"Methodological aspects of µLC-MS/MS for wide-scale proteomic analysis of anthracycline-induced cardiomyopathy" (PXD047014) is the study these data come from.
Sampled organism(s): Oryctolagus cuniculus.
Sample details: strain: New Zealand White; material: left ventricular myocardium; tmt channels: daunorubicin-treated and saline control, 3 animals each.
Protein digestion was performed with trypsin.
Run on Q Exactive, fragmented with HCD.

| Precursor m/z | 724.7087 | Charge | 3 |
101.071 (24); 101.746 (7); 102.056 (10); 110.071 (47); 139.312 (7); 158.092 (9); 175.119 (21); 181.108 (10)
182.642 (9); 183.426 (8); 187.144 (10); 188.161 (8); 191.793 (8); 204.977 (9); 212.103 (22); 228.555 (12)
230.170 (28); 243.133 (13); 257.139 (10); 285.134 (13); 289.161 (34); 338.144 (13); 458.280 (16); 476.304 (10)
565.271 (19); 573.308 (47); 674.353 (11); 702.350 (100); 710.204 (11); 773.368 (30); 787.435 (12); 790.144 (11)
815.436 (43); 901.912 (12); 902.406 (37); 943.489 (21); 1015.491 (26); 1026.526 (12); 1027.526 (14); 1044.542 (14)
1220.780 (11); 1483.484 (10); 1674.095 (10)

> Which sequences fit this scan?
[TMT6plex]-DLN[Deamidated]ELQTLIEAHFENR
ID confidence: confident
Alternatives: n/a

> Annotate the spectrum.
101.07 is Imm-Q, 102.06 is Imm-E, 110.07 is Imm-H, 158.09 is y1-NH3, 175.12 is y1, 230.17 is tag ion, 243.13 is internal EL, 257.14 is internal HF-CO, 285.13 is internal HF, 289.16 is y2, 338.14 is internal EAH, 458.28 is b2, 565.27 is y4, 573.31 is b3, 674.35 is a4, 702.35 is b4, 773.37 is y6, 787.44 is a5, 815.44 is b5, 902.41 is y7, 943.49 is b6, 1015.49 is y8, 1026.53 is b7-H2O, 1027.53 is b7-H2O isotope, 1044.54 is b7

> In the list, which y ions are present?
y1, y2, y4, y6, y7 and y8.